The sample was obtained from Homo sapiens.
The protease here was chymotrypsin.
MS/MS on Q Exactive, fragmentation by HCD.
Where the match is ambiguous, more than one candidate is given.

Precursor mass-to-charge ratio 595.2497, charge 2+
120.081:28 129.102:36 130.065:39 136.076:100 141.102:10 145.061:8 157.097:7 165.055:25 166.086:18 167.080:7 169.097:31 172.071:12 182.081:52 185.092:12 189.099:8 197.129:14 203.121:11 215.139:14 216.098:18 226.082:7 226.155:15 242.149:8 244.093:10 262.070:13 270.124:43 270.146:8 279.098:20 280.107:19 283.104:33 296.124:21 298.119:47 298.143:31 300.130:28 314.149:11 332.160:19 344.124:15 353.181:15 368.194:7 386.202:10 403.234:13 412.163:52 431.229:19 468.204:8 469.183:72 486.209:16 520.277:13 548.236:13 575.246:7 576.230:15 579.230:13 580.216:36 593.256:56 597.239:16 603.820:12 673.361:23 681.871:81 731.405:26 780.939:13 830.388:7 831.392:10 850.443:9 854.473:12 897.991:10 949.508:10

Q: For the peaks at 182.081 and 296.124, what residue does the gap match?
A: A gap of 114.043 fits asparagine (N), residue mass 114.043.

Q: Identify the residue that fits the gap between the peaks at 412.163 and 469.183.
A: Delta = 57.020; match: glycine (G) (residue mass 57.021).

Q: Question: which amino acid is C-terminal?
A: Y, tyrosine.

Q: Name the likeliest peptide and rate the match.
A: (-17.03)-QWNGQPAENY
Estimated confidence: 0.99

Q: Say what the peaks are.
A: 182.081 y1; 296.124 y2; 593.256 y5; 298.119 b2; 412.163 b3; 469.183 b4; 597.239 b5; 279.098 y2-NH3; 575.246 y5-H2O; 576.230 y5-NH3; 280.107 b2-H2O; 579.230 b5-H2O; 580.216 b5-NH3; 270.124 a2; 141.102 PA-CO internal; 169.097 PA internal; 172.071 NG internal; 216.098 EN-CO internal; 226.082 EN-H2O internal; 244.093 EN internal; 300.130 NGQ internal; 486.209 WNGQ internal; 136.076 imm Y

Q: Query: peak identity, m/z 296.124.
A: At m/z 296.124: y2, corresponding to the last 2 residues (NY), charge 1+.